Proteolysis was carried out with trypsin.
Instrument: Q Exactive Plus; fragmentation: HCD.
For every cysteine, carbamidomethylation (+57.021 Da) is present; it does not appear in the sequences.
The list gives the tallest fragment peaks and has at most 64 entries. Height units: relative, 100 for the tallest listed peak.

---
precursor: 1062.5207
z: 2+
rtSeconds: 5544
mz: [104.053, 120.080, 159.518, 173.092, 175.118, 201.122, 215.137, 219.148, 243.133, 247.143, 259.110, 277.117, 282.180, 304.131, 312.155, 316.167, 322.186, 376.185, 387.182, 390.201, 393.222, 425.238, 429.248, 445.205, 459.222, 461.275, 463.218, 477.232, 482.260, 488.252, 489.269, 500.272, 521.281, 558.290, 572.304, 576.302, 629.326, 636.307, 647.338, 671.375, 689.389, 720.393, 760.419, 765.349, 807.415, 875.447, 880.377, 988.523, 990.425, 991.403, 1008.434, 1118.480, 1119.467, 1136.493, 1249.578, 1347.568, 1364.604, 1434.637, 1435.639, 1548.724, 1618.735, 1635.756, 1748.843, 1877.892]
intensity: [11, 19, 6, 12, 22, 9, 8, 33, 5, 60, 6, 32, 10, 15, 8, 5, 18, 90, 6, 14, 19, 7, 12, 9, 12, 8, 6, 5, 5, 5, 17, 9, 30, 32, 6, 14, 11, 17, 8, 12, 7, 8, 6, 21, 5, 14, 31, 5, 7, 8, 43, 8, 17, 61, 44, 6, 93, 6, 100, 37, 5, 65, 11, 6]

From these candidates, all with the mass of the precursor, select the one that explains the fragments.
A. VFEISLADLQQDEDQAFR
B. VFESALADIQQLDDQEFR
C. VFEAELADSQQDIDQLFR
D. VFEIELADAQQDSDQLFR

VFEISLADLQQDEDQAFR, choice A.

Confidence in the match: 0.99
Fragment assignments:
175.118 y1
322.186 y2
393.222 y3
521.281 y4
636.307 y5
765.349 y6
880.377 y7
1008.434 y8
1136.493 y9
1249.578 y10
1364.604 y11
1435.639 y12
1548.724 y13
1635.756 y14
1748.843 y15
1877.892 y16
247.143 b2
376.185 b3
489.269 b4
576.302 b5
689.389 b6
760.419 b7
875.447 b8
988.523 b9
990.425 y8-H2O
991.403 y8-NH3
1118.480 y9-H2O
1119.467 y9-NH3
1347.568 y11-NH3
1618.735 y14-NH3
558.290 b5-H2O
671.375 b6-H2O
219.148 a2
461.275 a4
201.122 internal IS
215.137 internal EI-CO
243.133 internal EI
277.117 internal FE
390.201 internal FEI
477.232 internal FEIS
120.080 immonium F